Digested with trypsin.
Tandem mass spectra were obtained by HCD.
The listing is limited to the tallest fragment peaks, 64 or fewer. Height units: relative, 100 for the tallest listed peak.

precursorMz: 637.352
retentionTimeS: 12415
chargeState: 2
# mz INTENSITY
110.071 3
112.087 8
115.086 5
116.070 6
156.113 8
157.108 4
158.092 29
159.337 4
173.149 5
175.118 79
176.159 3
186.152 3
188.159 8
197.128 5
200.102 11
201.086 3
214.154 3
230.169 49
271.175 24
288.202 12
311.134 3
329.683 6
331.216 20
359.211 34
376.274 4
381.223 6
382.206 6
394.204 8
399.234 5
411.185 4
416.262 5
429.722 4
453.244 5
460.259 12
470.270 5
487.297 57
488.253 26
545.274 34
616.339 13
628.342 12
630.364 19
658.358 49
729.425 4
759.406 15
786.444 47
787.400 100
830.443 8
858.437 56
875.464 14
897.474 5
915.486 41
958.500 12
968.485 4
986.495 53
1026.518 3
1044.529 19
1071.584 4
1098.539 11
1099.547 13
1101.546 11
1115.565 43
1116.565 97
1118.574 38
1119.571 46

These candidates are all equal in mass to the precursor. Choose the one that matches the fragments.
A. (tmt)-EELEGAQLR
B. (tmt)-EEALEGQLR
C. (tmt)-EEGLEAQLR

Choice C, (tmt)-EEGLEAQLR. Count of matched b and y ions: 11 for A, 9 for B and 15 for C.

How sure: 0.99
Ions assigned: y1 = 175.118, y2 = 288.202, y3 = 416.262, y4 = 487.297, y5 = 616.339, y6 = 729.425, y7 = 786.444, y8 = 915.486, b1 = 359.211, b2 = 488.253, b3 = 545.274, b4 = 658.358, b5 = 787.400, b6 = 858.437, b7 = 986.495, y1-H2O = 157.108, y1-NH3 = 158.092, y2-NH3 = 271.175, y3-NH3 = 399.234, y4-NH3 = 470.270, y8-H2O = 897.474, b7-H2O = 968.485, a1 = 331.216, a2 = 460.259, a4 = 630.364, a5 = 759.406, a6 = 830.443, a7 = 958.500, prec-H2O^2 = 628.342, int. AQ = 200.102, int. EA = 201.086, Imm-R-NH3 = 112.087, tag ion = 230.169